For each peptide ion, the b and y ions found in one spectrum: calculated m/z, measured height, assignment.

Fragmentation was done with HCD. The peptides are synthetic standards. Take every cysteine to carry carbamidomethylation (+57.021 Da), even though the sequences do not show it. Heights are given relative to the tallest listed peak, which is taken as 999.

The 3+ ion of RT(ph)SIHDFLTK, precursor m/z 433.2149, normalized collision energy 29
147.113 609 y1
248.160 360 y2
338.152 150 b5²⁺
361.245 120 y3
380.703 330 y6²⁺
395.666 999 b6²⁺
469.200 649 b7²⁺
480.761 30 y8²⁺
508.313 230 y4
525.742 120 b8²⁺
538.238 180 b4
623.340 519 y5
675.297 40 b5
760.399 130 y6
790.324 100 b6
937.393 40 b7

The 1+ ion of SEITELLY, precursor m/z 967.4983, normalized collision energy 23
295.165 10 y2
330.166 30 b3
408.249 10 y3
431.214 40 b4
537.292 20 y4
560.256 350 b5
638.340 30 y5
673.340 999 b6
786.424 909 b7

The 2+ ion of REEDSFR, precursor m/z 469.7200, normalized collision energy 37
175.119 959 y1
286.151 70 b2
322.187 90 y2
409.219 929 y3
415.194 200 b3
524.246 160 y4
530.221 999 b4
617.253 569 b5
653.289 220 y5
764.321 240 b6
782.332 410 y6

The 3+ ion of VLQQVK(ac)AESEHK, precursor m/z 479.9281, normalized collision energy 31
147.113 130 y1
213.160 340 b2
250.627 20 y4²⁺
284.172 370 y2
341.218 130 b3
350.667 40 y6²⁺
369.729 20 b6²⁺
413.214 50 y3
435.719 310 y7²⁺
469.277 180 b4
485.254 190 y8²⁺
500.246 380 y4
549.283 120 y9²⁺
568.345 140 b5
613.312 120 y10²⁺
629.289 370 y5
669.854 160 y11²⁺
700.326 999 y6
870.432 559 y7
969.500 340 y8
1097.559 140 y9

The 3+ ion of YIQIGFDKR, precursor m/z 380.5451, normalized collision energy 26
175.119 166 y1
277.155 83 b2
283.158 67 y4²⁺
303.214 949 y2
311.669 316 y5²⁺
368.211 200 y6²⁺
405.213 50 b3
418.241 216 y3
432.240 200 y7²⁺
488.782 250 y8²⁺
565.309 100 y4
622.331 999 y5
735.415 516 y6
863.473 50 y7